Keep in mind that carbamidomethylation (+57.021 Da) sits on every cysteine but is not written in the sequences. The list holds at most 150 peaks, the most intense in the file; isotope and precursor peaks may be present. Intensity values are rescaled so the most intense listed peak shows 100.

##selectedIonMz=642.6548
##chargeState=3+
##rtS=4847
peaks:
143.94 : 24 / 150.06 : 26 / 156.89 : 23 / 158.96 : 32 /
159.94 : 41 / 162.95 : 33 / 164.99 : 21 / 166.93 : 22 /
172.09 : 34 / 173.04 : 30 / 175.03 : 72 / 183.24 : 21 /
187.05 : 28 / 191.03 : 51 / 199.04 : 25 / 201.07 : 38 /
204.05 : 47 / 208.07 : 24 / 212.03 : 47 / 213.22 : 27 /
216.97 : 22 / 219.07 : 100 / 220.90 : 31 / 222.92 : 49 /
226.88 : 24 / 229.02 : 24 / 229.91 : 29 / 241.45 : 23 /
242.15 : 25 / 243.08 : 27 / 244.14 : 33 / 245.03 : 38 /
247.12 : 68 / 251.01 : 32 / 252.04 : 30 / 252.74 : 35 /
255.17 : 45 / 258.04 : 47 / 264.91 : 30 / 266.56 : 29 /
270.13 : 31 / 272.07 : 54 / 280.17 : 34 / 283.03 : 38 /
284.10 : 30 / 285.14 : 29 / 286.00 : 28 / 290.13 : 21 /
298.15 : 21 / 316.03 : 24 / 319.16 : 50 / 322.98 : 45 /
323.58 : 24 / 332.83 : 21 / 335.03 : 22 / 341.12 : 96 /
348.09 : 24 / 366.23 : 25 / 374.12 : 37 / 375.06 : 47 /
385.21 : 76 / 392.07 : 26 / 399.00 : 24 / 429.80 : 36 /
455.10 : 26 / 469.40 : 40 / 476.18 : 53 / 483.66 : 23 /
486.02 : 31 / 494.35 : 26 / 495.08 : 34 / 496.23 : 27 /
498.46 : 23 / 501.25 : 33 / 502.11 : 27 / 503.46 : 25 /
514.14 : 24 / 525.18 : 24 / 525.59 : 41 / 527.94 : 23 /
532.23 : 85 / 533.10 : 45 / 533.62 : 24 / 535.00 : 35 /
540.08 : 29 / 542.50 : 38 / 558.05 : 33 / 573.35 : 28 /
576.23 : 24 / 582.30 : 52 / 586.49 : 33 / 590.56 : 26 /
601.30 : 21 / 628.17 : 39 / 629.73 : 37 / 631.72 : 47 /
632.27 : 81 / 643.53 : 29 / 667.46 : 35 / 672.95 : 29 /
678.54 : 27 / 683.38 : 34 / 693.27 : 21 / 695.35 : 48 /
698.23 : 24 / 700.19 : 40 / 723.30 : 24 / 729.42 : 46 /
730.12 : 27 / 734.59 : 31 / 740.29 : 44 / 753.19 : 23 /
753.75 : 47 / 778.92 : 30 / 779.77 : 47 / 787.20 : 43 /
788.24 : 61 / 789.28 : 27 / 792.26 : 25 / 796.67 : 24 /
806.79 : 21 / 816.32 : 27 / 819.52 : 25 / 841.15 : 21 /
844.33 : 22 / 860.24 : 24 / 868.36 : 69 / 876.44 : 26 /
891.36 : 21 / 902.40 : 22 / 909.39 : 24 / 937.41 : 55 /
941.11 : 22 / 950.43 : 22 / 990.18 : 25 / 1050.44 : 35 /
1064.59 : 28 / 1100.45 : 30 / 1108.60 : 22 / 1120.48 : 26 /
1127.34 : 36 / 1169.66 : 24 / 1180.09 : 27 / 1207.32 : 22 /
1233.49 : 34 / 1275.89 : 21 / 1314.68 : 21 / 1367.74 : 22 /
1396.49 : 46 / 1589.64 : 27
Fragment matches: 341.12 y3+, 868.36 y14++, 788.24 y13++, 937.41 b7+, 582.30 y5+, 191.03 b1+, 695.35 y11++, 204.05 y2+, 729.42 y6+ or b11++, 469.40 b7++ or y4+, 1050.44 b8+, 672.95 b10++, 187.05 y2-NH3+, 876.44 y7+, 753.19 y12++, 693.27 b5+
Likeliest peptide: (carb)-FCADRPFLFFIQHGK
How sure: 0.90
Modifications: carbamylation on the N-terminus | Molecular formula: C91H128N24O21S | Monoisotopic mass: 1924.9407 Da | Error: +1.0 ppm | Share of listed intensity explained: 14% | Measured neutral mass: 1924.943 Da | Order taken from the database: P6-F7, I11-Q12, G14-K15

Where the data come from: Proteins were subjected to digestion with trypsin. Fragmentation was done with HCD. Fragment masses are of low resolution, good to about 0.5 m/z.